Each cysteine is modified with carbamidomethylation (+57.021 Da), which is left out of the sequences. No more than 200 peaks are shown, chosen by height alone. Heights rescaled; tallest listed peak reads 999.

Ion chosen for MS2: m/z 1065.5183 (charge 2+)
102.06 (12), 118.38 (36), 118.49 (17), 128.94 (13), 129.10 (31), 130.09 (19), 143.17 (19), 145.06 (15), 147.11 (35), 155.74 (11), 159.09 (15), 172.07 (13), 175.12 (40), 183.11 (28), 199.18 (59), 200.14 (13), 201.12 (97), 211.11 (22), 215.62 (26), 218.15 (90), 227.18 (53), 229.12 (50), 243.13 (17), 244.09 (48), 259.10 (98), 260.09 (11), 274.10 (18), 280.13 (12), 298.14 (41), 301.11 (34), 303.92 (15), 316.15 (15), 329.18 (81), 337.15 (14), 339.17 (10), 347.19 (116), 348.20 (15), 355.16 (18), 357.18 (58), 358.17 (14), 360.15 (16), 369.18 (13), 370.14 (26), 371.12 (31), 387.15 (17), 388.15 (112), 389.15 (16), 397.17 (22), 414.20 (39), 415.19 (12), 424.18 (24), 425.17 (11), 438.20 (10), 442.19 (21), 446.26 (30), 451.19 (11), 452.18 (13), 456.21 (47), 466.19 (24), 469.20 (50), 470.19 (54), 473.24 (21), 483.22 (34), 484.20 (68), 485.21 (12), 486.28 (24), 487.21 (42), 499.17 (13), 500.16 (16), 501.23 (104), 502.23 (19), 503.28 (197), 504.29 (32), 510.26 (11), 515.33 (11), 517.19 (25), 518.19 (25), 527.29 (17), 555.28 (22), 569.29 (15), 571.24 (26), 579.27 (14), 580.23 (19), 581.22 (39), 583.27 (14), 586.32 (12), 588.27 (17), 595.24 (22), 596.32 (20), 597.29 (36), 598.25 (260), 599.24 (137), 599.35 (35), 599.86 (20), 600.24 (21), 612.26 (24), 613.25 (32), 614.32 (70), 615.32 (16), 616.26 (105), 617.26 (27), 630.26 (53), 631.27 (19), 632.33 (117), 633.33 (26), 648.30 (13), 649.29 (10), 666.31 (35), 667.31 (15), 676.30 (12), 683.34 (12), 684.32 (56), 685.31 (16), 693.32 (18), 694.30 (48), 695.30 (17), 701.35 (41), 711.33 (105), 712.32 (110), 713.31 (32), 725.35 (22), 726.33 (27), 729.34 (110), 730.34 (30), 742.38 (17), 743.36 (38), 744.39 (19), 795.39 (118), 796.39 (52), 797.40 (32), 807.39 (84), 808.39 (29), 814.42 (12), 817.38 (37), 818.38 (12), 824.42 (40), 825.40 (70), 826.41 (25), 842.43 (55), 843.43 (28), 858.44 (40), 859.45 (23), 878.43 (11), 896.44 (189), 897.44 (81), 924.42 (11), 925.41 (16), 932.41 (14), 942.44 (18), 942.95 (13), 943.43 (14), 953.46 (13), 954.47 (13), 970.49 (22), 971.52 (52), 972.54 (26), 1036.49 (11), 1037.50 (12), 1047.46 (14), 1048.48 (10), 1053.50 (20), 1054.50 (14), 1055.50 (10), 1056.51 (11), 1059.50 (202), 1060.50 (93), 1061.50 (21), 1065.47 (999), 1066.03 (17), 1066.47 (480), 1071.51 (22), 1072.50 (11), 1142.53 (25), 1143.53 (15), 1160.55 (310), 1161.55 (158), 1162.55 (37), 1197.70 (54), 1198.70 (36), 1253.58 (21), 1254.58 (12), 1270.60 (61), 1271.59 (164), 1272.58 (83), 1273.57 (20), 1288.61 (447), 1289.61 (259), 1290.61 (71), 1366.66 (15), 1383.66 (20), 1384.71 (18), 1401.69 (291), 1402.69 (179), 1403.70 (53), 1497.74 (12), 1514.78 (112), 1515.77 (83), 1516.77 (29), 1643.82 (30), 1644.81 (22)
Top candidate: EVSGNELIQTYTYEGVEAK
Match confidence: confident
Mods: none; Elemental formula: C93H144N22O35; Calculated monoisotopic mass: 2129.0164 Da; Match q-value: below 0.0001; From protein: Fatty acid-binding protein, intestinal (Fabp2, P55050); Protein positions: 108-126; Measured neutral mass: 2129.022 Da
Fragment matches:
a1 102.06
y1-18 129.10
y1-17 130.09
internal SG 145.06
y1 147.11
internal GN 172.07
internal LI-28 199.18
y2-18 200.14
a2 201.12
b2-18 211.11
y2 218.15
internal LI 227.18
b2 229.12
internal EL 243.13
internal NE 244.09
internal SGN 259.10
b3-18 298.14
internal GNE 301.11
b3 316.15
y3-18 329.18
internal NEL-18 339.17
y3 347.19
y3 iso1 348.20
b4-18 355.16
internal NEL 357.18
internal VSGN 358.17
internal SGNE 388.15
internal SGNE iso1 389.15
internal GNEL 414.20
y4 446.26
b5-18 469.20
b5-17 470.19
b5 487.21
y5 503.28
y5 iso1 504.29
b6-18 598.25
y6-18 614.32
y6-18 iso1 615.32
b6 616.26
b6 iso1 617.26
y6 632.33
y6 iso1 633.33
y12^2 701.35
b7-18 711.33
b7-17 712.32
b7 729.34
b7 iso1 730.34
y7 795.39
y7 iso1 796.39
b8-18 824.42
b8-17 825.40
b8-17 iso1 826.41
b8 842.43
b8 iso1 843.43
y8-18 878.43
y8 896.44
y8 iso1 897.44
y17-17^2 942.95
b9-17 953.46
b9-17 iso1 954.47
b9 970.49
precursor-18^2 1056.51
y9 1059.50
y9 iso1 1060.50
y9 iso2 1061.50
y10 1160.55
y10 iso1 1161.55
y10 iso2 1162.55
y11-18 1270.60
y11-17 1271.59
y11-17 iso1 1272.58
y11 1288.61
y11 iso1 1289.61
y11 iso2 1290.61
y12 1401.69
y12 iso1 1402.69
y12 iso2 1403.70
y13-17 1497.74
y13 1514.78
y13 iso1 1515.77
y13 iso2 1516.77
y14 1643.82
y14 iso1 1644.81

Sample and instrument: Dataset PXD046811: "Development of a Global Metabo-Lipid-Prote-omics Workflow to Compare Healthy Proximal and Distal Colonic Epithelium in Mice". The material is from Mus musculus. Experimental condition: genotype: wild type; health: healthy. Protein cleavage by trypsin. Run on Q Exactive HF-X, fragmented with HCD.